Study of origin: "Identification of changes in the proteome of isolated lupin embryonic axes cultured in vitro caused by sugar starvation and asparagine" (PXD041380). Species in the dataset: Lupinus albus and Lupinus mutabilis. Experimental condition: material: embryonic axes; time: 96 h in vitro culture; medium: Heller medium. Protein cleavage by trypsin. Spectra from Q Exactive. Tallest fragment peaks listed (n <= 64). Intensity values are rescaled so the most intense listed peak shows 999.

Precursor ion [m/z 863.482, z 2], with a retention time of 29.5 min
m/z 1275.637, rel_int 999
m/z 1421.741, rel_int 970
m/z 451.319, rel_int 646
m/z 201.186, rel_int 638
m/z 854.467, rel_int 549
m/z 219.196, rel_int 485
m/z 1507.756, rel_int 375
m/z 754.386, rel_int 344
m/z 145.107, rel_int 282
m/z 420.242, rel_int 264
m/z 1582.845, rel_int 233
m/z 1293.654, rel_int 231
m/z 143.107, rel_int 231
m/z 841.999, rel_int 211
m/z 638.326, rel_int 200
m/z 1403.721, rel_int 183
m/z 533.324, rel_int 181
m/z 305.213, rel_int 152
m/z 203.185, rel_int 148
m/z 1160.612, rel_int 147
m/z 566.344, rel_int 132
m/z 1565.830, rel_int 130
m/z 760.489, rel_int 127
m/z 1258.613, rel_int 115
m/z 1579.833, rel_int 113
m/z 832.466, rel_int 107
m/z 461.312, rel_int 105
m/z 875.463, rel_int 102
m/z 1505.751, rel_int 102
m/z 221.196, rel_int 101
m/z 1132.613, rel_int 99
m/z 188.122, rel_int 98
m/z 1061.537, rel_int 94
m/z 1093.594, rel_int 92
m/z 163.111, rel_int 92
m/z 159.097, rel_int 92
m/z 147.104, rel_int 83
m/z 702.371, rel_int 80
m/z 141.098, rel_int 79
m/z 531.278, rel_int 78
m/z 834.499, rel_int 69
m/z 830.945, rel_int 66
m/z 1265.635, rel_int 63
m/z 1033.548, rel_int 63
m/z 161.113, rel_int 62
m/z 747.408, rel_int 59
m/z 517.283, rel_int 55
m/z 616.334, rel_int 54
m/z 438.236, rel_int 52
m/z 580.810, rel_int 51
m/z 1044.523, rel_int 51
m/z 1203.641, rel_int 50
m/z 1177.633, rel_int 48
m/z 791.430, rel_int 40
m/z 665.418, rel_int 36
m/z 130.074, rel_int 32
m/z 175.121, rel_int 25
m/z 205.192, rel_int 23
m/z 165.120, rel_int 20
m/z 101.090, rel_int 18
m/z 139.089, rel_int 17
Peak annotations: y(1) 451.319 | y(2) 566.344 | y(3) 665.418 | y(6) 1093.594 | y(8) 1265.635 | b(1) 461.312 | b(4) 747.408 | b(5) 875.463 | b(5)²⁺ 438.236 | b(6) 1061.537 | b(6)²⁺ 531.278 | b(7) 1160.612 | b(7)²⁺ 580.810 | b(8) 1275.637 | b(8)²⁺ 638.326 | b(3)-NH3 616.334 | b(6)-NH3 1044.523 | b(8)-NH3 1258.613 | a(6) 1033.548 | a(7) 1132.613 | parent-H2O²⁺ 854.467 | whole tag 305.213
Proposed sequence: [iTRAQ8plex]-RGDNQWVDK[iTRAQ8plex] [very high]
Formula: C61[13C]14H120N22[15N]2O22 | Theoretical neutral mass: 1724.9419 Da | Intensity explained: 38% | Bonds covered: 7 of 8 | Order taken from the database: G2-D3